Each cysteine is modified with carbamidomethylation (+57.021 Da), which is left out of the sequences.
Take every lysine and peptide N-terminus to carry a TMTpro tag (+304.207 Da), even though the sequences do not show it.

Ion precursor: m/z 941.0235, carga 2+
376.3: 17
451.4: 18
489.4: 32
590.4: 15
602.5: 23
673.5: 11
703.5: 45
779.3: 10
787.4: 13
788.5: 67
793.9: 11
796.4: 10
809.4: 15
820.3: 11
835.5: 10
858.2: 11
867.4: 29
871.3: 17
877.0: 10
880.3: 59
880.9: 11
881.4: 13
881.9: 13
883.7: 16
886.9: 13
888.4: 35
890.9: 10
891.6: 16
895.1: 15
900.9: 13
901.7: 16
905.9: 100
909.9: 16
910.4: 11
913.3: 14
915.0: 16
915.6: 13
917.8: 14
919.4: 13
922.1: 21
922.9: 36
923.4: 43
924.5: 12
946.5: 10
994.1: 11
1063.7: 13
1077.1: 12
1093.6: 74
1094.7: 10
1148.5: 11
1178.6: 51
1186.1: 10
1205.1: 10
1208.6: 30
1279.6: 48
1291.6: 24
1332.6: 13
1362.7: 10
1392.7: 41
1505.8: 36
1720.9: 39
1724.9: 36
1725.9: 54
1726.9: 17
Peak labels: y11 = 1093.6 | b5 = 788.5 | b9 = 1178.6 | y13 = 1279.6 | y7 = 703.5 | y14 = 1392.7 | y15 = 1505.8 | b2 = 489.4 | y12 = 1208.6 | b10 = 1291.6 | b3 = 602.5 | b1 = 376.3 | y6 = 590.4 | b8 = 1063.7 | b4 = 673.5 | y11 isotope = 1094.7 | y10 = 946.5 | b11 = 1362.7
Peptide: AILADFGADIAGLSSR (firm)
Chemical formula: C77[13C]7H138N20[15N]2O26 | Mass error: -0.2 ppm | Cleavages seen: 10 of 15 | Protein match: Erythropoiesis-stimulating protein (KY5_0477c, A0A291Q1X6) | Location: 31-46 | Taxon: Streptomyces formicae | Order not shown by the fragments: G7-A8, G12-R16

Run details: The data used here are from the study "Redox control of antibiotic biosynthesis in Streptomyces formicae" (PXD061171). The sample under study is from Streptomyces formicae. enzyme=trypsin. How were the spectra acquired? On Orbitrap Eclipse, using CID. The fragment scans are low resolution (about ±0.5 m/z).